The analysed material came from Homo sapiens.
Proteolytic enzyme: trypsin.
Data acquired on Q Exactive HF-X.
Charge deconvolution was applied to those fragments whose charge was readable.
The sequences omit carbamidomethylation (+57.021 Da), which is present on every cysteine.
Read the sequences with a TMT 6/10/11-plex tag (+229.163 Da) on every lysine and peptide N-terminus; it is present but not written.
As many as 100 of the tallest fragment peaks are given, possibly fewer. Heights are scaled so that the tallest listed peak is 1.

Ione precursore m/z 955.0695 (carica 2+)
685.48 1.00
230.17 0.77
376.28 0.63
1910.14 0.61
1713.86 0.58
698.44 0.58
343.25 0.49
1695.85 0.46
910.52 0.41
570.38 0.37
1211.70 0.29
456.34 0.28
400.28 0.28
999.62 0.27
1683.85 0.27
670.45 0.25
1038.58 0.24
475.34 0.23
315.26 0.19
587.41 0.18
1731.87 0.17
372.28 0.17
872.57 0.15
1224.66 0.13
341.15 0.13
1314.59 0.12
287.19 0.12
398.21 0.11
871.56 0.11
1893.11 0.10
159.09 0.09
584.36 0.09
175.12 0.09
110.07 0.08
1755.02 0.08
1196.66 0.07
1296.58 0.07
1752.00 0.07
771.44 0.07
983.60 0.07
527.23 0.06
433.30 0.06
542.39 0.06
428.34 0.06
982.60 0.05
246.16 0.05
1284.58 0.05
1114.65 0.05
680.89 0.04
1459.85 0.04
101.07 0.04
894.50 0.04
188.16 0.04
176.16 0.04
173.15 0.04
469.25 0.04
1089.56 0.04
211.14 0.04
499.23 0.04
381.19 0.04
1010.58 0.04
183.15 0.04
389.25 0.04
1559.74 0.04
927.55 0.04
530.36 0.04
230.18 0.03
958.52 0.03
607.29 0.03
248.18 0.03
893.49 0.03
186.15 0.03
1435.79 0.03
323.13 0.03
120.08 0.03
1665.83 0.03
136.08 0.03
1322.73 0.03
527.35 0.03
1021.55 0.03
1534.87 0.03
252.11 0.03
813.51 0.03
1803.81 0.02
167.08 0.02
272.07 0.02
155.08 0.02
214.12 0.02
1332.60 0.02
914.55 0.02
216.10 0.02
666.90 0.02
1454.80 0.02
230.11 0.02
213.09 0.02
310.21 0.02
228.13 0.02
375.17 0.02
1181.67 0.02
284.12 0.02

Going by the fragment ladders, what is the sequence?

The uncharged mass of the precursor at m/z 955.0695 (2+) is 1908.124 Da.

y ions: C-terminus first, starting mass water plus a proton (19.018):
y1 376.28: +357.26 = K(+229.16)
y2 475.34: +99.06 = V
y4 685.48: +210.14 = a gap that could be L/I + P
y5 871.56: +186.08 = W
y6 999.62: +128.06 = Q
y7 1114.65: +115.03 = a mass that would fit D
y8 1211.70: +97.05 = P
What is left from the last y ion to MH+: 697.43 = residues not identified by this step

In the b series, reading runs from the N-terminus and begins at a proton (1.007):
b1 343.25: +342.24 = L/I with the terminal +229.16
b2 456.34: +113.09 = L/I
b3 570.38: +114.04 = N
b4 698.44: +128.06 = Q
b6 910.52: +212.08 = a gap that could be D + P
b7 1038.58: +128.06 = Q
b8 1224.66: +186.08 = W

That gives LLNQP<115.03>QW<210.14>VK; these steps do not settle the rest. Any L could be I.

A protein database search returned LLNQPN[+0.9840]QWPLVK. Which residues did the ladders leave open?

- N[+0.9840]: calculated 115.027, observed 115.03
- PL: calculated 210.137, observed 210.14
The peptide's calculated mass is 1908.124 Da.

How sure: 99%
Labelled peaks:
| m/z | ion |
|---|---|
| 101.07 | immonium Q |
| 159.09 | immonium W |
| 183.15 | int PL-CO |
| 211.14 | int PL |
| 213.09 | int PN[+0.9840] |
| 228.13 | int LN |
| 230.17 | cleaved tag |
| 310.21 | int PLV |
| 315.26 | a1 |
| 341.15 | int QPN[+0.9840] |
| 343.25 | b1 |
| 376.28 | y1 |
| 428.34 | a2 |
| 456.34 | b2 |
| 475.34 | y2 |
| 527.23 | int PN[+0.9840]QW |
| 542.39 | a3 |
| 570.38 | b3 |
| 670.45 | a4 |
| 685.48 | y4 |
| 698.44 | b4 |
| 871.56 | y5 |
| 893.49 | b6-NH3 |
| 910.52 | b6 |
| 982.60 | y6-NH3 |
| 999.62 | y6 |
| 1010.58 | a7 |
| 1021.55 | b7-NH3 |
| 1038.58 | b7 |
| 1114.65 | y7 |
| 1196.66 | a8 |
| 1211.70 | y8 |
| 1224.66 | b8 |
| 1322.73 | y9-NH3 |